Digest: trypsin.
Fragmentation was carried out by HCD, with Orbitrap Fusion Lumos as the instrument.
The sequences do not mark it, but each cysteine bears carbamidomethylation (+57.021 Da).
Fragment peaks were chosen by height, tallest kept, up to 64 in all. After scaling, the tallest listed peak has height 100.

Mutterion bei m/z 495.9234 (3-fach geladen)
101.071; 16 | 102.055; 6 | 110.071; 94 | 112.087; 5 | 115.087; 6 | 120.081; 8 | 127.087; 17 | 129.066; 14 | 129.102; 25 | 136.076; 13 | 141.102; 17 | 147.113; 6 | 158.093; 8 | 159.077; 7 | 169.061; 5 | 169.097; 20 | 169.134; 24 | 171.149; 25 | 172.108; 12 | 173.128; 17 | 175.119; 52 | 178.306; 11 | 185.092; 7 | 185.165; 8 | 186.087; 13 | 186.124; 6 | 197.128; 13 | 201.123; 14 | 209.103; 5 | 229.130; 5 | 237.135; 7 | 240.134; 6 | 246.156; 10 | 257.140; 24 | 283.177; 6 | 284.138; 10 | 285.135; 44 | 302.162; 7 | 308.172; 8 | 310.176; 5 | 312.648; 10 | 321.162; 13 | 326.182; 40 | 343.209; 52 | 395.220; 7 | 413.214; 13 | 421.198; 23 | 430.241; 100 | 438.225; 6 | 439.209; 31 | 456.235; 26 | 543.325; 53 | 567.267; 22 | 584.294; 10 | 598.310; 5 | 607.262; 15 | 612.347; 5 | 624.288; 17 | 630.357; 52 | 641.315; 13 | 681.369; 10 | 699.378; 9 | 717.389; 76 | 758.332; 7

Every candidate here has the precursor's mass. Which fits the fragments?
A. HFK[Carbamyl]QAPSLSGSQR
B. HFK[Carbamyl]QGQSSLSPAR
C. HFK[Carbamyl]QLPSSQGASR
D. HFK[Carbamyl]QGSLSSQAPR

HFK[Carbamyl]QGQSSLSPAR, choice B.

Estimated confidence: 0.90
Assignments:
101.07	imm(Q)
110.07	imm(H)
112.09	imm(R-NH3)
120.08	imm(F)
141.10	internal-PA-CO
158.09	y_1-NH3
169.10	internal-PA
172.11	y_3++
173.13	internal-SL-CO
175.12	y_1
185.09	internal-SP
186.09	internal-QG
201.12	internal-SL
229.13	y_2-NH3
246.16	y_2
257.14	a_2
284.14	b_4-NH3++
285.14	b_2
312.65	b_5-NH3++
321.16	b_5++
326.18	y_3-NH3
343.21	y_3
413.21	y_4-NH3
430.24	y_4
438.23	b_3-H2O
439.21	b_3-NH3
456.24	b_3
543.33	y_5
567.27	b_4-NH3
584.29	b_4
612.35	y_6-H2O
624.29	b_5-NH3
630.36	y_6
641.32	b_5
699.38	y_7-H2O
717.39	y_7